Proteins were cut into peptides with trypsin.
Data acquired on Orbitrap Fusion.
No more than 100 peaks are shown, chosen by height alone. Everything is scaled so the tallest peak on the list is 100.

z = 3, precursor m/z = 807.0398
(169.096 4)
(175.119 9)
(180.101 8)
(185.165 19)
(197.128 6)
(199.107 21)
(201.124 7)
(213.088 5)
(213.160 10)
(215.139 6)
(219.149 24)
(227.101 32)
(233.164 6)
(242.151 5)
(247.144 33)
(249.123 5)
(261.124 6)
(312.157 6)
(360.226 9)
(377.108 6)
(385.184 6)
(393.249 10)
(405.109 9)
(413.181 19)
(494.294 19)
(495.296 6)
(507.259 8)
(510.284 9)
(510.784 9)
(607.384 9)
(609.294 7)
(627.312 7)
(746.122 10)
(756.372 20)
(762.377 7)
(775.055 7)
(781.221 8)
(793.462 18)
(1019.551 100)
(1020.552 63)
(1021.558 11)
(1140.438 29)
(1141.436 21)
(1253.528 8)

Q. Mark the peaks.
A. 393.249: y3 +FVK, 197.128: y3²⁺, 494.294: y4 +T, 607.384: y5 +L, 793.462: y6 +W, 1019.551: y8 +PE, 510.284: y8²⁺, 762.377: y12²⁺, 247.144: b2 +VF, 360.226: b3 +I, 507.259: b4 +M(ox), 1140.438: b9, 1253.528: b10 +L, 219.149: a2, 199.107: int. PE-CO, 215.139: int. LT, 227.101: int. PE, 249.123: int. TF, 261.124: int. IM(ox), 405.109: int. C(cam)ED, 413.181: int. PEW, 627.312: int. PEWLT, 495.296: y4 13C, 510.784: y8²⁺ 13C, 1020.552: y8 13C, 1021.558: y8 13C2, 1141.436: b9 13C

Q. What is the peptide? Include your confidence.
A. VFIM(ox)DNC(cam)EDLM(ox)PEWLTFVK - 99%